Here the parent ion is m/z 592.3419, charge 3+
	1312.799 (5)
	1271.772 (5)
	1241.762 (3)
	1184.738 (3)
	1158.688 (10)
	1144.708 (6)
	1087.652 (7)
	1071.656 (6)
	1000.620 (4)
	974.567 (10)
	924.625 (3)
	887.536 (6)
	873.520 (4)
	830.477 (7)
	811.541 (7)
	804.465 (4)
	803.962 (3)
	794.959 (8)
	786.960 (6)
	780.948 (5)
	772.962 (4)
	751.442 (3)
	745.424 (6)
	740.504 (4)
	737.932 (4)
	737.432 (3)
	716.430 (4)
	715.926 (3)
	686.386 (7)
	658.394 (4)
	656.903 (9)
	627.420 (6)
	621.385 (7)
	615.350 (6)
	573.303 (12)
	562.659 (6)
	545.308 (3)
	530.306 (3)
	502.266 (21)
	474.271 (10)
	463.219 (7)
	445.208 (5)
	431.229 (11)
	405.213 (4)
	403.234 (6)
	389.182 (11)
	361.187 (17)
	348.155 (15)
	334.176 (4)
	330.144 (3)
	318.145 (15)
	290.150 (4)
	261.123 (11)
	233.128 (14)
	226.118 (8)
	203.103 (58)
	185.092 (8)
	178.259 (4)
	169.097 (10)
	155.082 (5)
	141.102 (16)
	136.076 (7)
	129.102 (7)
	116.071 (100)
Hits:
  APGYLAITKKVAVPYSP (0.98)
Modified residues: none
Elemental formula: C85H135N19O22
Precursor mass error: +0.5 ppm
Intensity explained: 74%
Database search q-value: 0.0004
Protein match: Carboxypeptidase E (CPE, P16870)
Precursor neutral mass: 1774.004 Da
Ion assignments:
	1312.799 (5) b(13)
	1271.772 (5) n/a
	1241.762 (3) n/a
	1184.738 (3) n/a
	1158.688 (10) n/a
	1144.708 (6) n/a
	1087.652 (7) n/a
	1071.656 (6) n/a
	1000.620 (4) n/a
	974.567 (10) n/a
	924.625 (3) n/a
	887.536 (6) n/a
	873.520 (4) n/a
	830.477 (7) b(16)^2
	811.541 (7) n/a
	804.465 (4) y(15)^2 M+1
	803.962 (3) y(15)^2
	794.959 (8) y(15)-H2O^2
	786.960 (6) b(15)^2
	780.948 (5) n/a
	772.962 (4) n/a
	751.442 (3) n/a
	745.424 (6) n/a
	740.504 (4) n/a
	737.932 (4) n/a
	737.432 (3) n/a
	716.430 (4) n/a
	715.926 (3) n/a
	686.386 (7) b(7)
	658.394 (4) a(7)
	656.903 (9) b(13)^2
	627.420 (6) n/a
	621.385 (7) n/a
	615.350 (6) internal PGYLAI
	573.303 (12) b(6)
	562.659 (6) n/a
	545.308 (3) a(6)
	530.306 (3) n/a
	502.266 (21) b(5)
	474.271 (10) a(5)
	463.219 (7) y(4)
	445.208 (5) y(4)-H2O
	431.229 (11) internal PGYL
	405.213 (4) internal GYLA
	403.234 (6) n/a
	389.182 (11) b(4)
	361.187 (17) a(4)
	348.155 (15) y(3)-H2O
	334.176 (4) internal GYL
	330.144 (3) n/a
	318.145 (15) internal PGY
	290.150 (4) n/a
	261.123 (11) internal PY
	233.128 (14) internal PY-CO
	226.118 (8) b(3)
	203.103 (58) y(2)
	185.092 (8) y(2)-H2O
	178.259 (4) n/a
	169.097 (10) b(2)
	155.082 (5) internal PG
	141.102 (16) a(2)
	136.076 (7) immonium Y
	129.102 (7) n/a
	116.071 (100) y(1)

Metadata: Sample origin: Homo sapiens. Sample conditions: material: brain tumor tissue; clinical group: medulloblastoma; extract: HLA class II immunoprecipitation (Tü39 and L243). Enzyme field: none; sample not digested. MS instrument: Orbitrap Fusion Lumos | fragmentation: HCD.